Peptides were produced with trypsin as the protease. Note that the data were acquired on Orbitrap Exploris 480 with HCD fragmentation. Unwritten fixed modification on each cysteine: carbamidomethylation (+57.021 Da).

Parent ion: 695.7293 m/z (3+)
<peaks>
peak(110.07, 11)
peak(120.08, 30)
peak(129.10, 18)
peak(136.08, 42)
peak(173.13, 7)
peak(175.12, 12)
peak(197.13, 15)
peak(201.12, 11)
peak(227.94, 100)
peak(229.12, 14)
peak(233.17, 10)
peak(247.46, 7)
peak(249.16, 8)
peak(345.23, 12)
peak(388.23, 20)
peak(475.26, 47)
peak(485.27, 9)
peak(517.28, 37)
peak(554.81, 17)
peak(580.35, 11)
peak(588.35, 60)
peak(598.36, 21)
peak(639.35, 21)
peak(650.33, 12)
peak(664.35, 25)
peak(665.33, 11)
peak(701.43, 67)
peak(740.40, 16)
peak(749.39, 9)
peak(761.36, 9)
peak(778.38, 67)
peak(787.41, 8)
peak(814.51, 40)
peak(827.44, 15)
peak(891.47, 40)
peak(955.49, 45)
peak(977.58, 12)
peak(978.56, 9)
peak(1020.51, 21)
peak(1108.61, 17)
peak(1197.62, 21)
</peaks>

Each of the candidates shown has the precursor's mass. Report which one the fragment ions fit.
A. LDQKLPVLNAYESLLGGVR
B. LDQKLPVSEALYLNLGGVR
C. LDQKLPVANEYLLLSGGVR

C, i.e. LDQKLPVANEYLLLSGGVR.

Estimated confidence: 0.99
Assignments: 136.08: imm. Y; 175.12: y1; 197.13: int(PV); 201.12: a2; 229.12: b2; 388.23: y4; 475.26: y5; 485.27: b4; 554.81: b10++; 580.35: b5-H2O; 588.35: y6; 598.36: b5; 701.43: y7; 814.51: y8; 977.58: y9; 1108.61: b10